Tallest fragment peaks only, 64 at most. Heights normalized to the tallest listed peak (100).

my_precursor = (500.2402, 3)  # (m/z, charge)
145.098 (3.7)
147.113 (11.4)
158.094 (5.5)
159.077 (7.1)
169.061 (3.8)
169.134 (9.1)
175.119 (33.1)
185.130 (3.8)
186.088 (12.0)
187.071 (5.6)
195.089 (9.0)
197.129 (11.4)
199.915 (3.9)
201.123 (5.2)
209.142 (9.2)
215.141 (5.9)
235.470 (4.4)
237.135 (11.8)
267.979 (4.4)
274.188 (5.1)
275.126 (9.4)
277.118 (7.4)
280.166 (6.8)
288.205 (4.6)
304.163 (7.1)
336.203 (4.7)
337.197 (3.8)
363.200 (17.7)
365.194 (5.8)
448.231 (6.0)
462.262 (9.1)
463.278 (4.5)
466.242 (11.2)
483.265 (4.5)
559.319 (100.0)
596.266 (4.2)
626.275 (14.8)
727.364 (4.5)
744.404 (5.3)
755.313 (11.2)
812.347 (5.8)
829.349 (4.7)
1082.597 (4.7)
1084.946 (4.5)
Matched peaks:
175.119,y1+
363.200,y3+
462.262,y4+
559.319,y5+
280.166,y5++
744.404,y7+
195.089,b2+
365.194,b4+
466.242,b5+
626.275,b6+
755.313,b7+
812.347,b8+
158.094,y1-NH3+
727.364,y7-NH3+
448.231,b5-H2O+
337.197,a4+
159.077,int(EG-CO)
169.061,int(EG-H2O)
169.134,int(PV-CO)
186.088,int(GQ)
187.071,int(EG)
197.129,int(PV)
201.123,int(VT)
215.141,int(LT)
Hits:
- GHGLTC(cam)EGQPVTSR, probability 99%
Modified residues: carbamidomethylation on C6 | Formula: C60H99N21O22S | Theoretical neutral mass: 1497.6994 Da | Intensity explained: 72% | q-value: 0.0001 | Organism: Rattus norvegicus | Residues whose order the peaks leave open: G1-H2, G3-L4, T12-S13

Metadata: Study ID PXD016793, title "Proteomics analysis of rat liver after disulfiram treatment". Biological source: Rattus norvegicus. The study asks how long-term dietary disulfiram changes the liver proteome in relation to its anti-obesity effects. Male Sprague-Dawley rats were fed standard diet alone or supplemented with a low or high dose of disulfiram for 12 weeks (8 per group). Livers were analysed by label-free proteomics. The proteins had been digested by trypsin. Fragment spectra were generated by HCD and measured on Q Exactive.